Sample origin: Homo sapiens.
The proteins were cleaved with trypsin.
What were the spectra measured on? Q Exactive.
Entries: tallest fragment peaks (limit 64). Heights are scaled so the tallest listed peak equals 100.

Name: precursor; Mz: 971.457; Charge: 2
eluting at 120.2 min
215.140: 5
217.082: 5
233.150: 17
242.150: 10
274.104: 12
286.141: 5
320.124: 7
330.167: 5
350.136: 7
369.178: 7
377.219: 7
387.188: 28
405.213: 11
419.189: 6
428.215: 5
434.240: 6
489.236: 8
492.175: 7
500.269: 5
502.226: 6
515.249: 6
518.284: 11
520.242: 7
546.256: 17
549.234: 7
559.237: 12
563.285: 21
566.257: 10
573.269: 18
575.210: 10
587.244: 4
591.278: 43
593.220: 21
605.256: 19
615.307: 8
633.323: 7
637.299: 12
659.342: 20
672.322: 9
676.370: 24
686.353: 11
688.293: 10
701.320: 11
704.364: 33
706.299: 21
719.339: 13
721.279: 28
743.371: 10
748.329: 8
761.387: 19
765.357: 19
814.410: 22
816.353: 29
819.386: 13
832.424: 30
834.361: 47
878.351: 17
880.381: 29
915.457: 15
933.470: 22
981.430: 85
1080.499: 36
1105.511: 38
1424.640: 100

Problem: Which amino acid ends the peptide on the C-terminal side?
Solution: Leucine or isoleucine, symbol L/I.

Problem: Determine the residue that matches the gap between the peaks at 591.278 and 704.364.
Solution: The spacing comes out at 113.086. That corresponds to leucine or isoleucine (L/I), residue mass 113.084.

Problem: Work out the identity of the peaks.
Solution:
233.15  y2 +TI
518.28  y5 +IGD
242.15  b3 +AGL
405.21  b4 +Y
591.28  b6 +GE
704.36  b7 +I
761.39  b8 +G
832.42  b9 +A
933.47  b10 +T
1105.51  b12 +GD
1424.64  b15 +FGD
215.14  y2-H2O
330.17  y3-H2O
387.19  y4-H2O
500.27  y5-H2O
615.31  y6-H2O
672.32  y7-H2O
819.39  y8-H2O
573.27  b6-H2O
686.35  b7-H2O
743.37  b8-H2O
814.41  b9-H2O
915.46  b10-H2O
377.22  a4
563.29  a6
676.37  a7
217.08  internal DT
274.10  internal TGD
286.14  internal GDI
320.12  internal GDF
350.14  internal YGE

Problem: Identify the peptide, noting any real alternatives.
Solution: AGLYGEIGATGDFGDIGDTI (very strong, 99%)

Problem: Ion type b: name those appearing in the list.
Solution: b3, b4, b6, b7, b8, b9, b10, b12 and b15.

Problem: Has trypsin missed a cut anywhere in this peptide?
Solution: None were missed.

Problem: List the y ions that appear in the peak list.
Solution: y2 and y5.